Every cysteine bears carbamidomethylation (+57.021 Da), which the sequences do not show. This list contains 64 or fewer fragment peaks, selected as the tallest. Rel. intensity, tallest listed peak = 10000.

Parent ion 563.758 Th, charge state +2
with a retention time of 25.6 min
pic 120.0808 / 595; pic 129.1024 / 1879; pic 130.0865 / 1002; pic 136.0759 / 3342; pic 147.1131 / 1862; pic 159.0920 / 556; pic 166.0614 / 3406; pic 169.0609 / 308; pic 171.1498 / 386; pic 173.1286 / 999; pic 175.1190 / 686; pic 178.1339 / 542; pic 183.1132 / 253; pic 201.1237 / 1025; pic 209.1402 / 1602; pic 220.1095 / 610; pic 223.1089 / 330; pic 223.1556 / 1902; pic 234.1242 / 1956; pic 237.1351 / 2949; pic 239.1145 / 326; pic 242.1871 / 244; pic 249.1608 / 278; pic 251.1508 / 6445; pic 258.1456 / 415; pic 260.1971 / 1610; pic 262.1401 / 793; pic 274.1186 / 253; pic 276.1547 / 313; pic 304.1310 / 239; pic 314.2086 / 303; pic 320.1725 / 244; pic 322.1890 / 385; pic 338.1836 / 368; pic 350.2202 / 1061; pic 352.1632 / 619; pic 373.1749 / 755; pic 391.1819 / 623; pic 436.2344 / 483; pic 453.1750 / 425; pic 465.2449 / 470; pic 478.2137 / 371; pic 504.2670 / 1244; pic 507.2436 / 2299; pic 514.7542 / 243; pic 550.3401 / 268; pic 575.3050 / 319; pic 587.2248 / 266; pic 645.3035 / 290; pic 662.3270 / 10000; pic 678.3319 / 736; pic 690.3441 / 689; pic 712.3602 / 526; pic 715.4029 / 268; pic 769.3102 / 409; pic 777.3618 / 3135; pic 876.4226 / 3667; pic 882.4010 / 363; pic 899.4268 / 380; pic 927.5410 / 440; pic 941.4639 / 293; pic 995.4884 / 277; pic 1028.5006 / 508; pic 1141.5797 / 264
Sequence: EGYSWIEDK (0.99)
PTMs: none
Formula: C51H71N11O18
Theoretical neutral mass: 1125.4979 Da
Explained intensity: 19%
Cleavages seen: 5 of 8
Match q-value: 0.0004
Observed mass: 1125.501 Da
Interpreted peaks: y1 (147.1131) | y2 (262.1401) | y3 (391.1819) | y4 (504.2670) | y5 (690.3441) | y1-H2O (129.1024) | y1-NH3 (130.0865) | y3-H2O (373.1749) | b2-H2O (169.0609) | imm(Y) (136.0759) | imm(W) (159.0920)
Probably co-isolated: LHVDPENFR (2+, m/z 563.79): y1 (175.1190) | b2 (251.1508) | y2 (322.1890) | b3 (350.2202) | y3 (436.2344) | b4 (465.2449) | y5 (662.3270) | y7 (876.4226)

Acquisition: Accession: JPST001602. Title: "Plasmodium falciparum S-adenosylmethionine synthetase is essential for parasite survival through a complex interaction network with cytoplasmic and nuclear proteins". Protease for the digest: trypsin. Fragmentation mode: HCD.